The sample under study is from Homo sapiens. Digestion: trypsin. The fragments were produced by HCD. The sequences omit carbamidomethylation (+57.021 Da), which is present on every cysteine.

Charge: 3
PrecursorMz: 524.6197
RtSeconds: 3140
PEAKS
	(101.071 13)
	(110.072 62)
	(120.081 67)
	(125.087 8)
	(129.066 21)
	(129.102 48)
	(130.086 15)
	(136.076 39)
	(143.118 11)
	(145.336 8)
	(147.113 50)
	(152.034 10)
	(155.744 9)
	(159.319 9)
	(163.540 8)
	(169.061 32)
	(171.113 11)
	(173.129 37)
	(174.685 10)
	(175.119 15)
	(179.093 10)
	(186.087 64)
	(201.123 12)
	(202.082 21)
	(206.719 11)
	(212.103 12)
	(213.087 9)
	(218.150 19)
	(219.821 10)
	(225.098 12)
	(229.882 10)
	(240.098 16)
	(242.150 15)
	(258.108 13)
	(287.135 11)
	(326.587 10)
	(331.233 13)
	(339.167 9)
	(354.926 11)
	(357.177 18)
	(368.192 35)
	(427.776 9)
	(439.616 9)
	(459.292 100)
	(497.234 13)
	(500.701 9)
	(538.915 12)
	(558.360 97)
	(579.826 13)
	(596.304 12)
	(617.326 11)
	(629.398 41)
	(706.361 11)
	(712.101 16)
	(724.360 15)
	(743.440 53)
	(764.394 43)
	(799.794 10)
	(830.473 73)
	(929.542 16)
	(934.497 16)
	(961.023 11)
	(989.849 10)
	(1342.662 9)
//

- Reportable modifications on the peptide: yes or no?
  No reportable modification.

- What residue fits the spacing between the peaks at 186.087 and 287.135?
  Gap of 101.048 observed, consistent with residue mass 101.048 for threonine (T).

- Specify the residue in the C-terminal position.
  K, lysine.

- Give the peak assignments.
  Q immonium at 101.071 | internal GA at 129.066 | y1-H2O at 129.102 | y1-NH3 at 130.086 | internal AV-CO at 143.118 | y1 at 147.113 | b2-NH3 at 169.061 | internal AV at 171.113 | b2 at 186.087 | y2-NH3 at 201.123 | internal SN at 202.082 | y2 at 218.150 | internal EQ-H2O at 240.098 | internal GAL at 242.150 | internal EQ at 258.108 | b3 at 287.135 | y3 at 331.233 | internal VEQ-H2O at 339.167 | internal VEQ at 357.177 | b4-H2O at 368.192 | y5 at 459.292 | b5-H2O at 497.234 | y6 at 558.360 | y7 at 629.398 | b7-H2O at 724.360 | y8 at 743.440 | y9 at 830.473 | y10 at 929.542

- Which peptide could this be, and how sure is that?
  GQTVEQVSNAVGALAK
Match probability: 0.99
Lower-ranked matches: none

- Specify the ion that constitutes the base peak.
  The peak at m/z 459.292 comes from y5, that is, the last 5 residues (GALAK), charge 1+.

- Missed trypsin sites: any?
  Missed sites: 0.